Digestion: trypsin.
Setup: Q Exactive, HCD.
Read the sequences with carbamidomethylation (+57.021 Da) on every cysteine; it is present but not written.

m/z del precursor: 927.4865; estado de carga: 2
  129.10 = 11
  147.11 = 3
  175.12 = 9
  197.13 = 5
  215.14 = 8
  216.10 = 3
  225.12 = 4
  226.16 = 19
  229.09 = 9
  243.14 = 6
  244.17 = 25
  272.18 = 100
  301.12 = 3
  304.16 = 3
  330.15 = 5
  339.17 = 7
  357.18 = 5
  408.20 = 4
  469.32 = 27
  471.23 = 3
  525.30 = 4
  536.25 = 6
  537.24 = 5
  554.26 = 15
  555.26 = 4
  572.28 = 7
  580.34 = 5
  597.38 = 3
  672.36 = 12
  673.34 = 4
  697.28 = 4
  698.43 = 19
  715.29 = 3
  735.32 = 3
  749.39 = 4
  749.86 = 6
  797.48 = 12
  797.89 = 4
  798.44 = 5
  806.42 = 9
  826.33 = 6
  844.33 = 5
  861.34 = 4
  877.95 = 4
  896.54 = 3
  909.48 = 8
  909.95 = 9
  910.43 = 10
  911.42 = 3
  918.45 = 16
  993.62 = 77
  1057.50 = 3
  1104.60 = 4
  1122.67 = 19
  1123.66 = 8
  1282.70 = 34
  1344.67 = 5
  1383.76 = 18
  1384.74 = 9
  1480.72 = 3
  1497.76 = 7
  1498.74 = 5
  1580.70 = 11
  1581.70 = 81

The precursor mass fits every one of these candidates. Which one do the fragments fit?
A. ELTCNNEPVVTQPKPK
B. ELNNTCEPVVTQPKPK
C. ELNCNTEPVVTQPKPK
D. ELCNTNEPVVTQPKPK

Pick B, ELNNTCEPVVTQPKPK. The b and y ion matches total 11 for A, 17 for B, 13 for C and 11 for D.

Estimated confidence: 0.99
Marked peaks:
129.10 y1-18
147.11 y1
197.13 int PV
215.14 a2
216.10 int NT
225.12 b2-18
226.16 y2-18
229.09 int NN
243.14 b2
244.17 y2
330.15 int NNT
339.17 b3-18
357.18 b3
469.32 y4
471.23 b4
554.26 b5-18
555.26 b5-17
572.28 b5
580.34 y5-17
597.38 y5
698.43 y6
715.29 b6-17
749.39 y13^2
797.48 y7
797.89 y14-17^2
806.42 y14^2
844.33 b7-17
861.34 b7
896.54 y8
918.45 precursor-18^2
993.62 y9
1057.50 b9
1122.67 y10
1282.70 y11
1383.76 y12
1480.72 y13-17
1497.76 y13